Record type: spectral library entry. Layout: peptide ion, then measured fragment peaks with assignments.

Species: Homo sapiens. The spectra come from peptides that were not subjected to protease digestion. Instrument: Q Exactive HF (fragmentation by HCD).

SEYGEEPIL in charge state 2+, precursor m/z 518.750
(72.082, 67)
(73.048, 43)
(84.046, 32) immonium E-H2O
(84.082, 69)
(86.098, 780) immonium L/I
(87.045, 68)
(88.041, 75)
(89.061, 647)
(91.059, 61)
(102.056, 50) immonium E
(110.072, 27)
(120.082, 64)
(129.103, 67)
(131.071, 51)
(132.103, 379) y1
(133.087, 1000)
(136.077, 116) immonium Y
(149.046, 126)
(167.057, 251)
(171.078, 31)
(173.130, 34)
(175.098, 33)
(177.114, 490)
(183.151, 136)
(187.073, 55)
(189.089, 119) a2
(203.068, 47)
(203.104, 46)
(211.146, 84)
(212.847, 66)
(217.084, 131) b2
(221.084, 28)
(221.140, 100)
(223.066, 39)
(227.104, 37)
(231.100, 40)
(239.097, 74)
(239.151, 25)
(245.188, 48) y2
(259.095, 35)
(265.167, 38)
(281.053, 150)
(283.177, 41)
(299.064, 769)
(309.194, 26)
(316.116, 51) internal-GEE
(318.096, 28)
(327.204, 27)
(342.241, 68) y3
(344.979, 160)
(350.138, 75) internal-EYG
(356.149, 28) internal-EEP
(359.031, 105)
(371.230, 44)
(380.148, 36) b3
(387.118, 30)
(415.040, 153)
(415.258, 48)
(459.284, 417)
(479.181, 76) internal-EYGE
(548.204, 36) b5-H2O
(566.214, 48) b5
(677.244, 31) b6-H2O
(695.257, 74) b6
Posterior probability: 99%

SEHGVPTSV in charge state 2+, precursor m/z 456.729
(70.066, 539) immonium P
(72.048, 26)
(72.082, 1000) immonium V
(74.061, 58) immonium T
(84.046, 40) immonium E-H2O
(84.082, 257)
(86.098, 200)
(102.056, 44) immonium E
(110.073, 168) immonium H
(115.088, 58)
(118.088, 763) y1
(120.082, 47)
(122.083, 32)
(129.104, 250)
(132.103, 47)
(136.077, 30)
(141.103, 35)
(143.119, 26)
(159.114, 256)
(171.078, 36)
(171.114, 80) internal-PT-CO
(173.130, 25)
(181.099, 107) internal-PT-H2O
(187.109, 220) y2-H2O
(189.089, 93) a2
(195.090, 84) internal-HG
(197.130, 28) internal-VP
(199.109, 94) internal-PT
(205.120, 852) y2
(213.596, 64)
(217.084, 38) b2
(219.082, 25)
(228.173, 26)
(240.137, 26)
(268.131, 42)
(270.147, 42)
(276.148, 33)
(290.151, 62)
(294.159, 131) internal-HGV
(304.149, 63) b6²⁺
(305.138, 27)
(330.679, 53)
(331.670, 54)
(336.133, 64) b3-H2O
(339.650, 38)
(345.667, 28) b7-H2O²⁺
(348.653, 35)
(352.129, 29)
(354.144, 112) b3
(366.181, 35)
(367.201, 28)
(375.187, 47)
(380.179, 26)
(385.214, 37) y4-H2O
(389.184, 58) b8-H2O²⁺
(403.222, 78) y4
(411.166, 411) b4
(438.718, 45)
(482.240, 222) a5
(492.226, 49) b5-H2O
(510.235, 725) b5
(607.289, 29) b6
(690.327, 109) b7-H2O
(777.360, 41) b8-H2O
Posterior probability: 99%

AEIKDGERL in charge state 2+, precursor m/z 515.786
(72.082, 129)
(79.709, 21)
(84.046, 36) immonium E-H2O
(84.082, 391) immonium K-NH3
(86.098, 659) immonium L/I
(87.057, 20)
(88.041, 16) immonium D
(91.056, 36)
(102.056, 76) immonium E
(110.073, 71)
(115.088, 17)
(120.082, 57)
(129.104, 1000)
(129.108, 17)
(132.103, 14) y1
(155.083, 72)
(173.094, 371) a2
(175.121, 13)
(183.151, 19)
(197.130, 14)
(197.166, 13)
(199.110, 21)
(201.089, 641) b2
(215.141, 37)
(226.120, 13)
(226.157, 23)
(237.136, 15)
(240.136, 16)
(242.189, 118) internal-IK
(244.131, 13) internal-KD
(271.178, 22) y2-NH3
(286.178, 16) a3
(288.205, 58) y2
(302.658, 27)
(314.174, 39) b3
(350.195, 16) y6-H2O²⁺
(350.688, 70) y6-NH3²⁺
(357.216, 20) internal-IKD
(359.201, 365) y6²⁺
(361.186, 48)
(414.718, 40)
(415.744, 330) y7²⁺
(423.722, 17)
(441.231, 17) b8-H2O²⁺
(450.236, 35) b8²⁺
(458.753, 15)
(459.242, 258)
(468.249, 16)
(471.260, 167) y8-H2O²⁺
(474.271, 364) y4
(476.214, 55)
(480.266, 46) y8²⁺
(497.773, 25)
(506.780, 22) precursor-H2O²⁺
(557.297, 31) b5
(572.274, 16) y5-NH3
(589.299, 609) y5
(604.311, 69)
(659.883, 15)
(699.386, 18) y6-H2O
(700.368, 30) y6-NH3
(717.395, 518) y6
(813.450, 14) y7-NH3
(830.480, 196) y7
Posterior probability: 99%